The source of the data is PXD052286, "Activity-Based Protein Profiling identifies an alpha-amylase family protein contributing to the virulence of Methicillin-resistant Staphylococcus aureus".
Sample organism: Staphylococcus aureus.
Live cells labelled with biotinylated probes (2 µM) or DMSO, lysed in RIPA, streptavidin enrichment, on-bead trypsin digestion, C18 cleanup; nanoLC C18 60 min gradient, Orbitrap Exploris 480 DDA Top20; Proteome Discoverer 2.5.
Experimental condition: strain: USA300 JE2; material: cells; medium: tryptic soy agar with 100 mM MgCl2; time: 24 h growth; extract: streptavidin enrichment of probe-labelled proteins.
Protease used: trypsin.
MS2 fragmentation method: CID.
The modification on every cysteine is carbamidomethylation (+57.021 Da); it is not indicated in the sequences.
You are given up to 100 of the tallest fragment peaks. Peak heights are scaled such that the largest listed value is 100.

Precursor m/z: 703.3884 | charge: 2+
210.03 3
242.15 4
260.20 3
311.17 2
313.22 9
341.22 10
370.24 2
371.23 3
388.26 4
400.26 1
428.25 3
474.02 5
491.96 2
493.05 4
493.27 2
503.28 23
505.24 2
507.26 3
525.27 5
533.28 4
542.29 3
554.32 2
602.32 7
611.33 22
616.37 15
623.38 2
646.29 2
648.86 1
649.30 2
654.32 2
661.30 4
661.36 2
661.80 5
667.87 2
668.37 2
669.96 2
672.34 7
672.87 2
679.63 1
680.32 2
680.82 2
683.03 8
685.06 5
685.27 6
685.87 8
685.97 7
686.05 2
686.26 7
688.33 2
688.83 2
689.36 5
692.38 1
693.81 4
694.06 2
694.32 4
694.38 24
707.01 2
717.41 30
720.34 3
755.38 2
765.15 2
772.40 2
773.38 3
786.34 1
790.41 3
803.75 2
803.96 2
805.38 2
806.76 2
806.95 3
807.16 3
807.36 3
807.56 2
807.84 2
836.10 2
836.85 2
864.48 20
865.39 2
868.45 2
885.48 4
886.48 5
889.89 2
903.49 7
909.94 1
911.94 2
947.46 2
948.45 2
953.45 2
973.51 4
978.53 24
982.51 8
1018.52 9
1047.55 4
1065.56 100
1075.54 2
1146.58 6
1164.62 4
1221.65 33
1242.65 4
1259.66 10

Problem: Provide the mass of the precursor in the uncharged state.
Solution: Subtract 1.00728 from the m/z and multiply the result by 2: 1404.762 Da.

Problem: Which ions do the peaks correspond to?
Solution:
* 260.20 = y(2) +LK
* 388.26 = y(3) +Q
* 503.28 = y(4) +D
* 616.37 = y(5) +L
* 717.41 = y(6) +T
* 864.48 = y(7) +F
* 978.53 = y(8) +N
* 1065.56 = y(9) +S
* 533.28 = y(9)^2+
* 1164.62 = y(10) +V
* 1221.65 = y(11) +G
* 611.33 = y(11)^2+
* 667.87 = y(12)^2+ +I
* 242.15 = b(3) +AIG
* 341.22 = b(4) +V
* 428.25 = b(5) +S
* 542.29 = b(6) +N
* 689.36 = b(7) +F
* 790.41 = b(8) +T
* 903.49 = b(9) +L
* 1018.52 = b(10) +D
* 1146.58 = b(11) +Q
* 1259.66 = b(12) +L
* 370.24 = y(3)-H2O
* 371.23 = y(3)-NH3
* 1047.55 = y(9)-H2O
* 602.32 = y(11)-H2O^2+
* 525.27 = b(6)-NH3
* 672.34 = b(7)-NH3
* 772.40 = b(8)-H2O
* 773.38 = b(8)-NH3
* 885.48 = b(9)-H2O
* 1242.65 = b(12)-NH3
* 313.22 = a(4)
* 400.26 = a(5)
* 661.36 = a(7)
* 694.38 = p-H2O^2+
* 668.37 = y(12)^2+ isotope

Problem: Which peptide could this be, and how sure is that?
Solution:
1. AIGVSNFTLDQLK (confidence 0.99)